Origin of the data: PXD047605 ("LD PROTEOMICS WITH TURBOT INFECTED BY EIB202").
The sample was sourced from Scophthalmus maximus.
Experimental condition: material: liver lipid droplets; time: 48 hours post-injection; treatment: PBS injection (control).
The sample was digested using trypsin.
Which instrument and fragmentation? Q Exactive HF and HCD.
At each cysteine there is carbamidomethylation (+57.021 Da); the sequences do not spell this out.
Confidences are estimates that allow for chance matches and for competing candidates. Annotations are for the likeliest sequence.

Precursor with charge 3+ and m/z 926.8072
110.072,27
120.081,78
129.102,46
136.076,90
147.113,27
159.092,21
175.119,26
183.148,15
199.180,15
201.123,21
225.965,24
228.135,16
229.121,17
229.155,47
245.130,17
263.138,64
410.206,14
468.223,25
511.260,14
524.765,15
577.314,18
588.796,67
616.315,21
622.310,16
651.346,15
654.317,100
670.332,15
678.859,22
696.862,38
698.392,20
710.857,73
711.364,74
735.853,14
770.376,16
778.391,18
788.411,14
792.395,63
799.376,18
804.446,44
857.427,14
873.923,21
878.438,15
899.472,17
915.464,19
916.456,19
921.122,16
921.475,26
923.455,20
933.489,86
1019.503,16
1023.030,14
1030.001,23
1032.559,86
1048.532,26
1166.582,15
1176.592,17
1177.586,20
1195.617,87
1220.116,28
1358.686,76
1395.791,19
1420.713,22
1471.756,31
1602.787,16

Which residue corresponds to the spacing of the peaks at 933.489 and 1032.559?
For a gap of 99.070, the match is valine (V), with residue mass 99.068.

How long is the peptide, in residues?
22 residues.

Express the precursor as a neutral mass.
Neutral mass: 2777.400 Da; formula: (m/z − 1.00728) × 3.

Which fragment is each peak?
{"y1": 147.11, "y5": 577.31, "y7": 804.45, "y8": 933.49, "y9": 1032.56, "y10": 1195.62, "y11": 1358.69, "y12": 1471.76, "y13": 1602.79, "b5": 651.35, "b6": 788.41, "b7^2": 468.22, "b8": 1048.53, "b8^2": 524.77, "b9": 1176.59, "b9^2": 588.80, "b10^2": 654.32, "b11": 1420.71, "b11^2": 710.86, "b12^2": 792.40, "b13^2": 873.92, "b14^2": 923.46, "y1-18": 129.10, "y8-18": 915.46, "y8-17": 916.46, "y14-17^2": 857.43, "prec-17^3": 921.12, "internal NL": 228.14, "internal ML": 245.13, "internal YV": 263.14, "H immonium": 110.07, "F immonium": 120.08, "Y immonium": 136.08, "b11^2 iso1": 711.36, "b9 iso1": 1177.59}

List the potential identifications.
KFDFIHM[Oxidation]IQMLYYVENLTDTIK
Match probability: 0.90
Next best: none in contention

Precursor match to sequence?
Error in ppm: +6.8 (calculated m/z 926.8009).

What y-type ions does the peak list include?
y1, y5, y7, y8, y9, y10, y11, y12 and y13.

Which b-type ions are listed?
b5, b6, b7, b8, b9, b10, b11, b12, b13 and b14.

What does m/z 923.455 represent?
m/z: 923.455 | Ion: b14^2 | Description: the first 14 residues (KFDFIHMIQMLYYV), charge 2+